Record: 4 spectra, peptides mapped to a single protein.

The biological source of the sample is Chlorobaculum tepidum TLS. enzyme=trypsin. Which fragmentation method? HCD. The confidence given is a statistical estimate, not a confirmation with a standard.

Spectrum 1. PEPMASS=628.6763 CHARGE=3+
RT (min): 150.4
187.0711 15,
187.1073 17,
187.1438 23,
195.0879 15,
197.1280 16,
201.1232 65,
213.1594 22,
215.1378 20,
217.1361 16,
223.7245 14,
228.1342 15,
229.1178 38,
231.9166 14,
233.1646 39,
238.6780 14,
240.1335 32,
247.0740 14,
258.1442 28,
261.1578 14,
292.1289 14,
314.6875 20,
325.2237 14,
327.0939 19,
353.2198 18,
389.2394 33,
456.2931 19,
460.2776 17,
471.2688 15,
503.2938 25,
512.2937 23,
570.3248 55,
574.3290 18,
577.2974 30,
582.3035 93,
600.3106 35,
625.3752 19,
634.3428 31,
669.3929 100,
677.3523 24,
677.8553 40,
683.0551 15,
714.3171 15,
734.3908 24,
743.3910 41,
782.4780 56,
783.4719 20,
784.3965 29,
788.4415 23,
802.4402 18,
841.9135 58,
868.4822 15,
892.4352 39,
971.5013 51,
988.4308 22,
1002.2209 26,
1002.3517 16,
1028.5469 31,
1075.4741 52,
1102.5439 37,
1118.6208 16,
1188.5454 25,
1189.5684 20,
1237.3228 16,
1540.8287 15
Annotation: 389.2394: y3, 460.2776: y4, 314.6875: y6^2+, 743.3910: y7, 971.5013: y9, 1102.5439: y10, 570.3248: b6, 669.3929: b7, 782.4780: b8, 1028.5469: b10, 677.3523: b13^2+, 258.1442: y2-H2O, 240.1335: b3-NH3, 353.2198: PAAL internal, 677.8553: b13^2+ M+1
Best candidate: AKGAEIVIMDIDPAALEK (prob. 99%)

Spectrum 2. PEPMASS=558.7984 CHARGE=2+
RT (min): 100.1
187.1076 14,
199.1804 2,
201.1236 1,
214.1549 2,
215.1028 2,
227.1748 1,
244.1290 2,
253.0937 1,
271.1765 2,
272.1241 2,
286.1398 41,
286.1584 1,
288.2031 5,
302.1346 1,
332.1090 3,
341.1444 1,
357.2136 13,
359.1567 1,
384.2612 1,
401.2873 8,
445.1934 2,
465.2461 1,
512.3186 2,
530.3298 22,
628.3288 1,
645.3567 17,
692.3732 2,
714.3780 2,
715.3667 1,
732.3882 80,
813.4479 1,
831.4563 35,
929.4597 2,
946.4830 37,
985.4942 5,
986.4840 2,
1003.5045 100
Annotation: 288.2031: y2, 401.2873: y3, 530.3298: y4, 645.3567: y5, 732.3882: y6, 831.4563: y7, 946.4830: y8, 1003.5045: y9, 286.1398: b3, 271.1765: y2-NH3, 384.2612: y3-NH3, 512.3186: y4-H2O, 628.3288: y5-NH3, 714.3780: y6-H2O, 715.3667: y6-NH3, 813.4479: y7-H2O, 929.4597: y8-NH3, 985.4942: y9-H2O, 986.4840: y9-NH3, 187.1076: VS internal, 199.1804: LL-CO internal, 215.1028: DV internal, 227.1748: LL internal, 272.1241: GDV internal, 302.1346: DVS internal, 332.1090: SDE internal, 359.1567: GDVS internal, 445.1934: SDEL internal
Best candidate: IGDVSDELLR (prob. 99%)

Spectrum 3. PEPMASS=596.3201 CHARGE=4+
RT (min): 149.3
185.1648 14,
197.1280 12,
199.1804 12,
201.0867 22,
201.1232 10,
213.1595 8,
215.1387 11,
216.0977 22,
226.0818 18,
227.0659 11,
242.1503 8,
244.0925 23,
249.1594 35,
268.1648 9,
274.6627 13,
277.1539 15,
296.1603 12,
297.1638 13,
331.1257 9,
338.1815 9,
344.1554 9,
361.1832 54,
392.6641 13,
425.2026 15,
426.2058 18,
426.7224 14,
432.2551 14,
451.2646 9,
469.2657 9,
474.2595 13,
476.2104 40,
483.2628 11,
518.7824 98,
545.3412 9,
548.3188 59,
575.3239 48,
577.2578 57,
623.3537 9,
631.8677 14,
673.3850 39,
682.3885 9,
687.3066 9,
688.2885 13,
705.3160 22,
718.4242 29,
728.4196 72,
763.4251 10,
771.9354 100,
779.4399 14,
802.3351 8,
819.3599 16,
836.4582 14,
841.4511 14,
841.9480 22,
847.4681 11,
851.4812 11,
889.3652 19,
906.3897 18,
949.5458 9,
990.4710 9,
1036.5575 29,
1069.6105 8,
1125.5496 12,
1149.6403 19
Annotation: 361.1832: y3, 476.2104: y4, 577.2578: y5, 705.3160: y6, 819.3599: y7, 906.3897: y8, 277.1539: b2, 426.7224: b7^2+, 483.2628: b8^2+, 1036.5575: b9, 518.7824: b9^2+, 1149.6403: b10, 575.3239: b10^2+, 631.8677: b11^2+, 682.3885: b12^2+, 344.1554: y3-NH3, 687.3066: y6-H2O, 688.2885: y6-NH3, 802.3351: y7-NH3, 889.3652: y8-NH3, 474.2595: b8-H2O^2+, 673.3850: b12-H2O^2+, 249.1594: a2, 197.1280: LT-H2O internal, 201.1232: SL internal, 215.1387: LT internal
Best candidate: YILHTHSLALLTLSNQTDGER (prob. 90%)
Probable co-eluting peptide: NESPLRELEGLPLYR (3+, m/z 595.99): 244.0925: b2, 331.1257: b3, 338.1815: y2, 451.2646: y3, 548.3188: y4, 718.4242: y6, 847.4681: y7, 1125.5496: b10

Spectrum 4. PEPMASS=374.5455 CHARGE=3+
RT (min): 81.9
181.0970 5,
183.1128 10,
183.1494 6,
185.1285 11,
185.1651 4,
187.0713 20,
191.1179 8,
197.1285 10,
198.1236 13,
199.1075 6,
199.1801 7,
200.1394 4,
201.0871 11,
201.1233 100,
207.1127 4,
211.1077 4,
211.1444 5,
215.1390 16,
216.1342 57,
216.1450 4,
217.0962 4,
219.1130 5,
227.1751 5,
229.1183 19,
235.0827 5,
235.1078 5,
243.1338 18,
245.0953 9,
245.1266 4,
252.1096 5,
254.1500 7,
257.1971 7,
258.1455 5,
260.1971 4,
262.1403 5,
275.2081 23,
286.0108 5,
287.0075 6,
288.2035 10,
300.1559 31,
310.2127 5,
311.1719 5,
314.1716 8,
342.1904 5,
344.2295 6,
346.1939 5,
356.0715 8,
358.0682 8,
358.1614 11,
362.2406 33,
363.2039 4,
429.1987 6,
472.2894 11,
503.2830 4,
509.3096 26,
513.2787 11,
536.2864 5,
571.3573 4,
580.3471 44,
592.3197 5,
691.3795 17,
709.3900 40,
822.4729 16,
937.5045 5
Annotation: 275.2081: y2, 362.2406: y3, 509.3096: y4, 580.3471: y5, 709.3900: y6, 822.4729: y7, 937.5045: y8, 185.1285: b2, 300.1559: b3, 257.1971: y2-H2O, 344.2295: y3-H2O, 691.3795: y6-H2O, 346.1939: y6-H2O^2+, 314.1716: LEA internal, 358.1614: DLE internal, 363.2039: FSK internal, 429.1987: ADLE internal
Best candidate: IADLEAFSKK (prob. 99%)

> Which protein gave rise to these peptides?
Oxidoreductase, short-chain dehydrogenase/reductase family (CT1774, Q8KBL2).

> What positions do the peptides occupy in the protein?
YILHTHSLALLTLSNQTDGER (143-163), IADLEAFSKK (295-304), AKGAEIVIMDIDPAALEK (467-484), IGDVSDELLR (535-544).

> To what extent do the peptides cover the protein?
59 of 694 residues, which is 9%.